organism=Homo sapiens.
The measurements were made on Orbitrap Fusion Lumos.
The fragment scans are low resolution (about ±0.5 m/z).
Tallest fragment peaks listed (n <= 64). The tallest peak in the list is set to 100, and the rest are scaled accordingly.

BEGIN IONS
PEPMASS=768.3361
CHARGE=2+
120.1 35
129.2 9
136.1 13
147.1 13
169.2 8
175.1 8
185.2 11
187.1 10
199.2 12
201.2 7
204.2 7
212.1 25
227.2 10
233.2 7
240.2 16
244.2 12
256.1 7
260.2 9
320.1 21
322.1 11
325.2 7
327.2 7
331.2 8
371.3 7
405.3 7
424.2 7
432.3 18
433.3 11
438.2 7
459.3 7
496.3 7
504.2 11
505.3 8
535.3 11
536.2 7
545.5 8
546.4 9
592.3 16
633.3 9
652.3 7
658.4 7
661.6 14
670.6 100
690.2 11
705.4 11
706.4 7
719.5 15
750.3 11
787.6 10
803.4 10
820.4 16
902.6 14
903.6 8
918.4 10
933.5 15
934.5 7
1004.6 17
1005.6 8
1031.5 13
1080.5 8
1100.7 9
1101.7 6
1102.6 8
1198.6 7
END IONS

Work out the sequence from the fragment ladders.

Neutral precursor mass: 1534.658 Da, from m/z 768.3361 at charge 2+.

The y series goes from the C-terminus, and its starting value is water plus a proton (19.018):
y1 147.1: +128.1 = K/Q
y2 260.2: +113.1 = L/I
y3 331.2: +71.0 = A
y4 432.3: +101.1 = T
y5 545.5: +113.2 = L/I
y6 658.4: +112.9 = L/I
y7 787.6: +129.2 = E
y8 902.6: +115.0 = D
y9 1031.5: +128.9 = E
y? 1198.6: +167.1 = a gap, left open
Step from the last y ion to MH+: 337.1 = a gap, left open

Result: <gap 337.1><gap 167.1>EDELLTAL(K/Q), incomplete where a mass is shown. L is written for L/I.

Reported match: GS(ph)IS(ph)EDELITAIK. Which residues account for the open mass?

GS(ph)I accounts for the 337.1 gap (calc. 337.104).
S(ph) accounts for the 167.1 gap (calc. 166.998).
The peptide's calculated mass is 1534.657 Da.

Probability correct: 99%
Fragment matches: 147.1 (y1), 260.2 (y2), 331.2 (y3), 432.3 (y4), 545.5 (y5), 658.4 (y6), 787.6 (y7), 902.6 (y8), 1031.5 (y9), 1198.6 (y10), 129.2 (y1-H2O), 1100.7 (y10-H3PO4), 240.2 (b3-H3PO4), 320.1 (b3-H2O), 719.5 (parent-H3PO4 2+), 903.6 (y8 13C), 1101.7 (y10-H3PO4 13C)